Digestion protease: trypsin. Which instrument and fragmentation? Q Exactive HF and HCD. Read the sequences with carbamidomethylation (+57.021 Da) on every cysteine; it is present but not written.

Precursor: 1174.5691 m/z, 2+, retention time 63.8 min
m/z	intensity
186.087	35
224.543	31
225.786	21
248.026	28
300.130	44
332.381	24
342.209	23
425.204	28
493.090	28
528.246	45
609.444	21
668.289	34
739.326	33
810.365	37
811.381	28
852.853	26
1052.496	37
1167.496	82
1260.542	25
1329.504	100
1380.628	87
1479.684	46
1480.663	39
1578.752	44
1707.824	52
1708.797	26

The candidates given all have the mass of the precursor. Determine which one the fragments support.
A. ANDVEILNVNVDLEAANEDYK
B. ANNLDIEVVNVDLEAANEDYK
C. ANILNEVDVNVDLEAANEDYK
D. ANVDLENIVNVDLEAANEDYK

B: ANNLDIEVVNVDLEAANEDYK. The counts of b and y ions that match are 9 for A, 12 for B, 9 for C and 9 for D.

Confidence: almost certain, 99%
Peak annotations: 425.204 y3 | 668.289 y5 | 739.326 y6 | 810.365 y7 | 1052.496 y9 | 1380.628 y12 | 1479.684 y13 | 1578.752 y14 | 1707.824 y15 | 186.087 b2 | 300.130 b3 | 528.246 b5